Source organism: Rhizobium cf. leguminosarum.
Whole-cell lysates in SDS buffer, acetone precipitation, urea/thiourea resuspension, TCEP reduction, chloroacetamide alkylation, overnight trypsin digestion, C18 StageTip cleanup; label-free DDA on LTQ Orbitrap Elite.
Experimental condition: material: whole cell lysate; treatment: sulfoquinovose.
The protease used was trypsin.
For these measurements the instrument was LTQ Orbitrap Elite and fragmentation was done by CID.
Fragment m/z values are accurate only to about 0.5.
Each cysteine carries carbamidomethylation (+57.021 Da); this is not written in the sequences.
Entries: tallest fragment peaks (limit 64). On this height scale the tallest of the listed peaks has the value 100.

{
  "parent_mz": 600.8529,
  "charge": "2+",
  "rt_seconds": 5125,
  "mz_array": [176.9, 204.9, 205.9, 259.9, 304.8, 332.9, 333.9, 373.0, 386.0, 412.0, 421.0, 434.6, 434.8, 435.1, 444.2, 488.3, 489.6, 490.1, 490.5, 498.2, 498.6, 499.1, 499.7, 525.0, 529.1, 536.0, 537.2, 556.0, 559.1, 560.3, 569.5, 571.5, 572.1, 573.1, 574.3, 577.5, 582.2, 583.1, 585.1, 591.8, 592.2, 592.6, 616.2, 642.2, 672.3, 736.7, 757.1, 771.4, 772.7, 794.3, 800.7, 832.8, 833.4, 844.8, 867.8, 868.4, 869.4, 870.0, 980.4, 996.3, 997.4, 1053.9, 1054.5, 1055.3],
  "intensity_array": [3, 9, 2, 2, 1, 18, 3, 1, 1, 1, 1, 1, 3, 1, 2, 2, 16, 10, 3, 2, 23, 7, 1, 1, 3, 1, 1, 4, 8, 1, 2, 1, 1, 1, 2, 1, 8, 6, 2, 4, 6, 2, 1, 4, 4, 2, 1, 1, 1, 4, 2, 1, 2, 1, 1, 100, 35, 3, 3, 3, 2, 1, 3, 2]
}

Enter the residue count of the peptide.
Length: 11 residues.

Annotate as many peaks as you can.
559.1 y(5)+, 672.3 y(6)+, 868.4 y(8)+, 434.8 y(8)++, 996.3 y(9)+, 498.6 y(9)++, 204.9 b(2)+, 332.9 b(3)+, 529.1 b(5)+, 642.2 b(6)+, 1054.5 b(10)+, 489.6 y(9)-H2O++, 176.9 a(2)+, 591.8 precursor-H2O++, 560.3 y(5)+ isotope, 869.4 y(8)+ isotope, 997.4 y(9)+ isotope, 1055.3 b(10)+ isotope

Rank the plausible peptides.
{"GFQPVLDAIIK": "99%"}

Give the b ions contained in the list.
b2, b3, b5, b6 and b10.

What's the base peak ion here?
The ion y(8)+ gives the peak at m/z 868.4; it corresponds to the last 8 residues (PVLDAIIK), charge 1+.